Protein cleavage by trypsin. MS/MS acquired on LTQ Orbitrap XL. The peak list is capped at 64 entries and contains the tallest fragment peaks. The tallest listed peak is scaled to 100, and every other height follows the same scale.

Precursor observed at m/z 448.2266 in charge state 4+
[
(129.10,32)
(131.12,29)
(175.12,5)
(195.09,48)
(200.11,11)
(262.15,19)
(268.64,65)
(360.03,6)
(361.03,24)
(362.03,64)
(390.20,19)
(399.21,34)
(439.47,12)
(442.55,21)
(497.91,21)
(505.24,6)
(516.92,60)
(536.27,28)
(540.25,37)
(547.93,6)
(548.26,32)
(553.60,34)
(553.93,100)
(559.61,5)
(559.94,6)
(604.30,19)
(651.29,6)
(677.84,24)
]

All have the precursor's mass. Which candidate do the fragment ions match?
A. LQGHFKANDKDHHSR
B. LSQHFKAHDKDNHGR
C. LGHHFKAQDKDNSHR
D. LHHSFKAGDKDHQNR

Answer: A
Matches among the b and y ions: 14 for A, 2 for B, 4 for C and 3 for D.

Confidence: 99%
Marked peaks: y(1) at 175.12; y(2) at 262.15; y(3) at 399.21; y(3)^2 at 200.11; y(4) at 536.27; y(4)^2 at 268.64; y(5) at 651.29; y(6)^2 at 390.20; y(9)^2 at 540.25; y(10)^2 at 604.30; y(11)^2 at 677.84; y(12)^3 at 497.91; y(13)^3 at 516.92; y(14)^3 at 559.61; int(GH) at 195.09; y(14)^3 M+1 at 559.94